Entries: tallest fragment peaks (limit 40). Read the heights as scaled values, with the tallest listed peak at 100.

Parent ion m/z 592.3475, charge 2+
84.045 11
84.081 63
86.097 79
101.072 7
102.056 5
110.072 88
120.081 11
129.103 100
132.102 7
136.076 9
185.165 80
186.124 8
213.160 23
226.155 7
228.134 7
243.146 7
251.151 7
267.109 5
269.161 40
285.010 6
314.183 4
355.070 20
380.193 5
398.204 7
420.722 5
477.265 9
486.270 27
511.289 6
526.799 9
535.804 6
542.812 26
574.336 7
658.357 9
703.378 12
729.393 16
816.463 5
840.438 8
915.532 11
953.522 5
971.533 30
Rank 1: VLGGKAFLEHL
Match confidence: almost certain
Precursor mass error: +3.7 ppm | Cleavages seen: 8 of 10 | Taxon: Homo sapiens | Order not fixed by the main ion series: G3-K5
Annotation:
imm. E-H2O	84.045
imm. K-NH3	84.081
imm. L/I	86.097
imm. E	102.056
imm. H	110.072
imm. F	120.081
y1	132.102
a2	185.165
internal-GK	186.124
b2	213.160
internal-LGG	228.134
internal-GGK	243.146
y2-H2O	251.151
internal-EH	267.109
y2	269.161
internal-GGKA	314.183
y3-H2O	380.193
y3	398.204
y9-H2O++	477.265
y9++	486.270
y4	511.289
b10++	526.799
y10++	542.812
y5	658.357
y6	729.393
b9	915.532
y9-H2O	953.522
y9	971.533

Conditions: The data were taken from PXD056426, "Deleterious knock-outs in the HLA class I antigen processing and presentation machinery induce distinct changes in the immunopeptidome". Taxon: Homo sapiens. The sample: strain: HAP1; material: cultured cells; extract: HLA class I immunopeptides (W6/32 immunoprecipitation). These are peptides measured without any protease digest. Spectra were recorded on Q Exactive HF using HCD fragmentation.